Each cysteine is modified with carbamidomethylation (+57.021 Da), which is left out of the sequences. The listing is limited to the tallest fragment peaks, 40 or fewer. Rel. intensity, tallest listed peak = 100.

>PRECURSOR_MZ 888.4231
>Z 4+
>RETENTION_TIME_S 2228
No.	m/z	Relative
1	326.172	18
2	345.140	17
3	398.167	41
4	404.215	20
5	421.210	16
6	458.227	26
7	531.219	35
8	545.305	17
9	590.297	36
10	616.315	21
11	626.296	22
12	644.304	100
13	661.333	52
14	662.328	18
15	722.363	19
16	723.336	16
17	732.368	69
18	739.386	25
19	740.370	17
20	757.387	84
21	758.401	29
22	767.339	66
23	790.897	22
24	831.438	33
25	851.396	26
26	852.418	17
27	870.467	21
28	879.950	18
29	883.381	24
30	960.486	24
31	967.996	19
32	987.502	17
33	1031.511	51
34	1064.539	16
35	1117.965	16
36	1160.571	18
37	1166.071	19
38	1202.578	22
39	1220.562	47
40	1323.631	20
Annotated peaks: 326.172 (internal PLD); 398.167 (internal PDGQ); 404.215 (y3); 421.210 (internal PPPE); 590.297 (y4); 644.304 (y5-NH3); 661.333 (y5); 662.328 (y11++); 732.368 (y6); 767.339 (b8); 831.438 (y7); 960.486 (y8); 1031.511 (y9); 1160.571 (y10); 1166.071 (y21++); 1220.562 (b13); 1323.631 (y11)
Top candidate: ASMGPPPEPPTSAPDGQPLDLTAYEAEVAAWEQK, probability 90%
Elemental formula: C157H236N38O54S; Error: +0.7 ppm; Intensity explained: 54%; Cleavages seen: 11 of 33; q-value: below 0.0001; From protein: Protein translocase subunit SecA (secA, Q1D1H8); Location: 507-540; Measured neutral mass: 3549.663 Da; Order not fixed by the main ion series: A1-E8, P9-A13, P14-A23, E32-K34

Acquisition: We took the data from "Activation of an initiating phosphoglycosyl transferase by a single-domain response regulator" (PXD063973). The sample material stems from Myxococcus xanthus DK 1622. The enzyme used for digestion was trypsin. Instrument: Orbitrap Exploris 480 (fragmentation by HCD).